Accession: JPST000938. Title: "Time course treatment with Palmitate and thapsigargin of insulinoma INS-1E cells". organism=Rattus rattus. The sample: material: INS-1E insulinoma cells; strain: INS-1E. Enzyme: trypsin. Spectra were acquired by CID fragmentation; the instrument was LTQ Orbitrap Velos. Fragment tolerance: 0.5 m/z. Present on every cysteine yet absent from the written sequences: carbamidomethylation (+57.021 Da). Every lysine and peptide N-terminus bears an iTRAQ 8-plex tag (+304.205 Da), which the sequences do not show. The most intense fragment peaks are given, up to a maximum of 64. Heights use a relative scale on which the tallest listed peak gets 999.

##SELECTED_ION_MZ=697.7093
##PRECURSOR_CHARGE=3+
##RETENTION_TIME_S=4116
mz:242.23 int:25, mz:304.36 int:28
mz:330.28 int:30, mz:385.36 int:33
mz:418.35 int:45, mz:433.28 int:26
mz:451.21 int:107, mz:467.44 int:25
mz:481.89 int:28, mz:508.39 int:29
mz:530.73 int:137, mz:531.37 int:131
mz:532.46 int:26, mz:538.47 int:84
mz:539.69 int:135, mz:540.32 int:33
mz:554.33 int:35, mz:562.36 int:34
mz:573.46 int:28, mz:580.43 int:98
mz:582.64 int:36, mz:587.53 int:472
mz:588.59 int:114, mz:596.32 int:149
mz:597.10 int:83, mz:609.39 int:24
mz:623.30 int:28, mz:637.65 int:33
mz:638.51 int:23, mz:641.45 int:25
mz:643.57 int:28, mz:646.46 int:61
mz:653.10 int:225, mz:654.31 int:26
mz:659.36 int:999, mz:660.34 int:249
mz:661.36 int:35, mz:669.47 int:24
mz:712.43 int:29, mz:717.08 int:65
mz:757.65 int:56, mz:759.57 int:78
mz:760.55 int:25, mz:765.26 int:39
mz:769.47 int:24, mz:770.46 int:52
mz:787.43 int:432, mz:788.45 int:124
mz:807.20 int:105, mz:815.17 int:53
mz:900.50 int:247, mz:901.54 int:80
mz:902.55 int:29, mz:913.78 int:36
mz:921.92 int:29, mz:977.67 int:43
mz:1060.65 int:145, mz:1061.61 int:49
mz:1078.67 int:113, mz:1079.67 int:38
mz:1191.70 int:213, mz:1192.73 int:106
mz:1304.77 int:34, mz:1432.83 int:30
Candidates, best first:
1. VIAALLQTMEDQGNQR - uncertain
2. VIAALQLTMEDQGNQR - outside chance
Neutral mass: 2090.106 Da
Fragment ions under the best match:
- 1078.67: y9
- 539.69: y9^2+
- 1432.83: y12
- 717.08: y12^2+
- 787.43: y14^2+
- 659.36: b4
- 530.73: y9-18^2+
- 641.45: b4-18
- 1079.67: y9 iso1